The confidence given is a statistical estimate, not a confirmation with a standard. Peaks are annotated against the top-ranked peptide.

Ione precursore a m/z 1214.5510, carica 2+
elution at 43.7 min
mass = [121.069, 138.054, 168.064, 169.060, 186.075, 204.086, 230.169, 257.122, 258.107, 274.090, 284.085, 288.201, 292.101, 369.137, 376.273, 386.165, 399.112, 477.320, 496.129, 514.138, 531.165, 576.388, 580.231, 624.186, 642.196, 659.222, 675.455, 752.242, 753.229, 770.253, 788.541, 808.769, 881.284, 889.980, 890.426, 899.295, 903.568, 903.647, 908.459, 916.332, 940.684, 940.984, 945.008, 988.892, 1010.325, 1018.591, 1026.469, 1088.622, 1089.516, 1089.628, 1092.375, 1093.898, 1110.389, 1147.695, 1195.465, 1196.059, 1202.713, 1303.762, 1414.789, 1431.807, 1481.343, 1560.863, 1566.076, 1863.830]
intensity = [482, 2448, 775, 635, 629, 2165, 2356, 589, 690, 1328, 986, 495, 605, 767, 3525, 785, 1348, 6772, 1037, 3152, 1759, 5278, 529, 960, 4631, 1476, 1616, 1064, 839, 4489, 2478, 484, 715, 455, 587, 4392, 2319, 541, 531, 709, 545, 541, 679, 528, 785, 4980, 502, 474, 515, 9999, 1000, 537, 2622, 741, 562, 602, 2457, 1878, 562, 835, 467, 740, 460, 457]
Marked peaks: 376.273 y1; 477.320 y2; 576.388 y3; 675.455 y4; 788.541 y5; 903.568 y6; 1018.591 y7; 1089.628 y8; 1202.713 y9; 1303.762 y10; 1431.807 y11; 1560.863 y12; 1414.789 y11-NH3; 169.060 b2-H3PO4; 284.085 b3-H3PO4; 399.112 b4-H3PO4; 514.138 b5-H3PO4; 642.196 b6-H3PO4; 770.253 b7-H3PO4; 899.295 b8-H3PO4; 257.122 QQ internal; 258.107 QE internal; 386.165 QQE internal; 230.169 cleaved tag
First choice: (+42.01)-S(+79.97)GDDDQQEQTIADDLVVTK(+229.16) [confident, 99%]
Modified residues: acetylation on the N-terminus, phosphorylation on S1 and a TMT 6/10/11-plex tag on K19 | Molecular formula: C94[13C]4H160N24[15N]O44P | Calculated monoisotopic mass: 2427.0893 Da | Mass error: -0.8 ppm | Cleavages seen: 12 of 18 | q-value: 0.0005 | Protein match: Proliferation-associated 2G4, b (pa2g4b, Q6PHD8) | Protein positions: 2-20 | Residues whose order the peaks leave open: S1-Q7

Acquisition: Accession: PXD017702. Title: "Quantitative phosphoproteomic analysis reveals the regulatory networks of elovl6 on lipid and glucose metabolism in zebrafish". Species of origin: Danio rerio. Sample details: material: liver; extract: IMAC phosphopeptide enrichment; tmt mix: wild type and elovl6 knockout livers. Proteins were digested with trypsin. Instrument: Q Exactive Plus; fragmentation: HCD.